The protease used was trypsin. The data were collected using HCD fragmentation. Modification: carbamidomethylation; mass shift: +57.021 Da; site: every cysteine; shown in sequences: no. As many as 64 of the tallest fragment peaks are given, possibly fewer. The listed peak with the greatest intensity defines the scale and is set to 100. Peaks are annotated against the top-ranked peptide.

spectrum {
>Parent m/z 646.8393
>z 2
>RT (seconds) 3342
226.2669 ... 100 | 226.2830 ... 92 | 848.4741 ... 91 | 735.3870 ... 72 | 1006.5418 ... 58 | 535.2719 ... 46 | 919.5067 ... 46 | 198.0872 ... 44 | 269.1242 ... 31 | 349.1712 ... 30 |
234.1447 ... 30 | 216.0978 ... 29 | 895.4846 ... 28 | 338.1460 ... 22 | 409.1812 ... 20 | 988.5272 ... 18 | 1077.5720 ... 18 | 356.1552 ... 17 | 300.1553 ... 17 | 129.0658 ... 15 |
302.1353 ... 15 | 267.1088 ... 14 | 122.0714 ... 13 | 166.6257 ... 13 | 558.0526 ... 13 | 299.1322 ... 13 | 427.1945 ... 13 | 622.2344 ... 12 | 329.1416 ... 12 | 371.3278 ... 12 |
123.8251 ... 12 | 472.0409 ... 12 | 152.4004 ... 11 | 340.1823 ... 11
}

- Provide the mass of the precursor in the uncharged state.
  That works out to 1291.664 Da: (m/z − 1.00728) × 2.

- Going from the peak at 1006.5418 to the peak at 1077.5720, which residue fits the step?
  Spacing 71.0302 -> alanine (A), residue mass 71.0371.

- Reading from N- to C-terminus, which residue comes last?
  Lysine, written K.

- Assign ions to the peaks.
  {"y2": 234.1447, "y3": 349.1712, "y5": 535.2719, "y7": 735.3870, "y8": 848.4741, "y9": 919.5067, "y10": 1006.5418, "y11": 1077.5720, "b2": 129.0658, "b3": 216.0978, "y10-H2O": 988.5272, "b3-H2O": 198.0872, "b4-H2O": 269.1242, "b5-H2O": 356.1552, "b6-H2O": 427.1945, "int. SVD": 302.1353}

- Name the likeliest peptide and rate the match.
  * AGSASALSLSVDSK (confident)